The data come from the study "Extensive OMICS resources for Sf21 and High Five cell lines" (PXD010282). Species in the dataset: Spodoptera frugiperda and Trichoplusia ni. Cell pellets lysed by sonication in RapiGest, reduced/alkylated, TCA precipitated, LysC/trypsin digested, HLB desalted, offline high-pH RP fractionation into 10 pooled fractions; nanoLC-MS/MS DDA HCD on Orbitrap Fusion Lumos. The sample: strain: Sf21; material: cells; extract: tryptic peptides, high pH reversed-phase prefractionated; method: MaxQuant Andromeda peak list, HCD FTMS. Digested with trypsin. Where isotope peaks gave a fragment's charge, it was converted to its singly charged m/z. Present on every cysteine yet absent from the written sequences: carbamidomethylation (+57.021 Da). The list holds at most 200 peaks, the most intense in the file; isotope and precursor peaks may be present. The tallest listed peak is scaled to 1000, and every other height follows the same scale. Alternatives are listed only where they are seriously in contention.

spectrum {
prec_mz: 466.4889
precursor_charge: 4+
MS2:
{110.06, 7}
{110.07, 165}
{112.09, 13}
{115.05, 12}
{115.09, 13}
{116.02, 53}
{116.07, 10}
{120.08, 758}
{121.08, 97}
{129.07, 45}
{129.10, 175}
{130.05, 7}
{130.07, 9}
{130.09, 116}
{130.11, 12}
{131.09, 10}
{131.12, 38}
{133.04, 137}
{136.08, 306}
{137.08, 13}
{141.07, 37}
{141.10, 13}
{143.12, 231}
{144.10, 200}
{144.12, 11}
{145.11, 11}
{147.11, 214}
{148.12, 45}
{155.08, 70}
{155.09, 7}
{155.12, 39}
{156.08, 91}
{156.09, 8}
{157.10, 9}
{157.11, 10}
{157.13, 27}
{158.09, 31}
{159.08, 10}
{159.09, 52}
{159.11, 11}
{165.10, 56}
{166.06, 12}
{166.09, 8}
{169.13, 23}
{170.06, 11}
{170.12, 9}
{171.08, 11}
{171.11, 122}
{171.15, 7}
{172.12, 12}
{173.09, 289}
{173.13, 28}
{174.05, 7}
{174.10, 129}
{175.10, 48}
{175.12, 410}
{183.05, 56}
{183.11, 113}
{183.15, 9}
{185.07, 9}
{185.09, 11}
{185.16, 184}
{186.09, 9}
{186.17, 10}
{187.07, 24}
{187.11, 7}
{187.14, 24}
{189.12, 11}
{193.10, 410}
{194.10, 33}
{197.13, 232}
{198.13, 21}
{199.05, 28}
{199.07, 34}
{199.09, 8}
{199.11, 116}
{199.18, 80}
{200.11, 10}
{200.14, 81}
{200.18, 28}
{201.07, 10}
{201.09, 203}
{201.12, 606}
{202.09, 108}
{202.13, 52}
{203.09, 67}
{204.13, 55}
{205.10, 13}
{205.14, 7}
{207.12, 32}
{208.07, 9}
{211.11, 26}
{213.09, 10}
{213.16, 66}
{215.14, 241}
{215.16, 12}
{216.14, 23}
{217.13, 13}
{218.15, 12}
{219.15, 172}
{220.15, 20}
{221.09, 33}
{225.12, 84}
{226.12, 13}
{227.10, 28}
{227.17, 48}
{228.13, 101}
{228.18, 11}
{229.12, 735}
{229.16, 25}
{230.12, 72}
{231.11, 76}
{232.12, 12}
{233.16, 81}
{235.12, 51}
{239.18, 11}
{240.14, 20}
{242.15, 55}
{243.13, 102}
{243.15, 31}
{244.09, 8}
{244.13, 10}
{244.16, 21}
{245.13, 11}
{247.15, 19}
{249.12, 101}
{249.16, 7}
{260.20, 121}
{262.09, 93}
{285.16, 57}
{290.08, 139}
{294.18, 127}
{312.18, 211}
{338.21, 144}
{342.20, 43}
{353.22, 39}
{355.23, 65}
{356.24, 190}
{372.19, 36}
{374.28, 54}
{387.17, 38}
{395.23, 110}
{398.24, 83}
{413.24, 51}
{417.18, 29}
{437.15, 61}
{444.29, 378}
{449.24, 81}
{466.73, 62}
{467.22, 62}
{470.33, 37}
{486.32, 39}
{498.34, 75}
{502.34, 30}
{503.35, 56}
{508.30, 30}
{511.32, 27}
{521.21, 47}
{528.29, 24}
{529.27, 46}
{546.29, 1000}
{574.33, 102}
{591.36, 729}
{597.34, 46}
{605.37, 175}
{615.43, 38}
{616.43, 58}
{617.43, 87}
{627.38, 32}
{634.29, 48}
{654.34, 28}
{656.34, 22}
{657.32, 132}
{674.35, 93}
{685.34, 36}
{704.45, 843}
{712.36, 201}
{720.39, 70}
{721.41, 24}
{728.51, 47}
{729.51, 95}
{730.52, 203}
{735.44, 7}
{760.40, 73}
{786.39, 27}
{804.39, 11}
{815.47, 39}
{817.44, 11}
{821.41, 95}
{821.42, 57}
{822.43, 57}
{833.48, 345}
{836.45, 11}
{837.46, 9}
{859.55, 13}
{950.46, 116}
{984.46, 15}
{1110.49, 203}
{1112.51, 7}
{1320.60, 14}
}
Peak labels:
  110.07 H immonium
  112.09 R-NH3 immonium
  120.08 F immonium
  121.08 F immonium M+1
  133.04 C(cam) immonium
  157.11 y1-H2O
  158.09 y1-NH3
  175.12 y1
  215.14 a2
  216.14 a2 M+1
  225.12 y3++
  243.13 b2
  285.16 int(GLN)
  312.18 y2
  338.21 b3-H2O
  395.23 b4-H2O
  398.24 int(LGLN)
  413.24 b4
  437.15 int(CEF)
  449.24 y3
  529.27 y4-NH3
  546.29 y4
  657.32 y5-NH3
  674.35 y5
  735.44 b7-H2O
  804.39 y6-NH3
  821.41 y6
  950.46 y7
  1110.49 y8
  1320.60 y10-NH3
First choice: ELLGLNLCEFQPHHR
Confidence: 99%
Could also be: nothing close
Modified residues: only the fixed ones
Chemical formula: C82H127N25O23S
Monoisotopic mass: 1861.9257 Da
Error: +0.4 ppm
Matched intensity: 27%
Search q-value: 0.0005
Protein: Protein-lysine N-methyltransferase SFRICE_009493 (LOC118275412, A0A2H1VX90)
Neutral mass: 1861.926 Da
Stretches of unproven order: E1-L2, L3-G4, L5-L7